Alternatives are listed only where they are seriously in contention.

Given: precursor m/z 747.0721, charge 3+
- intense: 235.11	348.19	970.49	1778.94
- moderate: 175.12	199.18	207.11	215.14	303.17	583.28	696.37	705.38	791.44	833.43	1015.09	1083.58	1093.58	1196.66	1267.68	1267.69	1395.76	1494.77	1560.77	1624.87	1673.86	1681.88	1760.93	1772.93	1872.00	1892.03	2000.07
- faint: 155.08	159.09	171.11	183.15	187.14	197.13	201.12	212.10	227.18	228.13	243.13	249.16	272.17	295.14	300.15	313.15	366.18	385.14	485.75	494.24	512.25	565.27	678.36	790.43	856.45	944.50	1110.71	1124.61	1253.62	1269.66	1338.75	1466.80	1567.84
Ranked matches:
  SFILPGGTAGAALLHQAC[Carbamidomethyl]TVVR [99%]
Mods: carbamidomethylation on C18
Chemical formula: C99H163N29O28S
Error: +0.1 ppm
Protein match: Corrinoid adenosyltransferase (SRIMR7_12525, A0ABY3YYA3)
Position in protein: 115-136
Order taken from the database: S1-F2, A17-V21
Peak labels: 155.08 -> internal PG, 175.12 -> y1, 199.18 -> internal IL-CO, 201.12 -> internal TV, 207.11 -> a2, 212.10 -> internal PGG, 227.18 -> internal IL, 235.11 -> b2, 313.15 -> internal PGGT, 348.19 -> b3, 485.75 -> y8++, 705.38 -> y6, 833.43 -> y7, 970.49 -> y8, 1083.58 -> y9, 1196.66 -> y10, 1267.69 -> y11, 1338.75 -> y12, 1395.76 -> y13, 1466.80 -> y14, 1567.84 -> y15, 1624.87 -> y16, 1681.88 -> y17, 1760.93 -> y18-H2O, 1778.94 -> y18, 1892.03 -> y19

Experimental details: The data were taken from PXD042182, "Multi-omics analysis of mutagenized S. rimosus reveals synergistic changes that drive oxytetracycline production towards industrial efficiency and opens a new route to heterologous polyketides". The analysed material came from Streptomyces rimosus subsp. rimosus. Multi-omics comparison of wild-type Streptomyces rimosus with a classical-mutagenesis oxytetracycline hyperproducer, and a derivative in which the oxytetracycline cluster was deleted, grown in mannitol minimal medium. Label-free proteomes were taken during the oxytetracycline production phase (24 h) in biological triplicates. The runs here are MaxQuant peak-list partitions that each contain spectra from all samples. Sample details: material: cells. Proteolysis was carried out with trypsin. Run on Q Exactive HF. Fragments with a clear isotope pattern were recalculated as singly charged ions.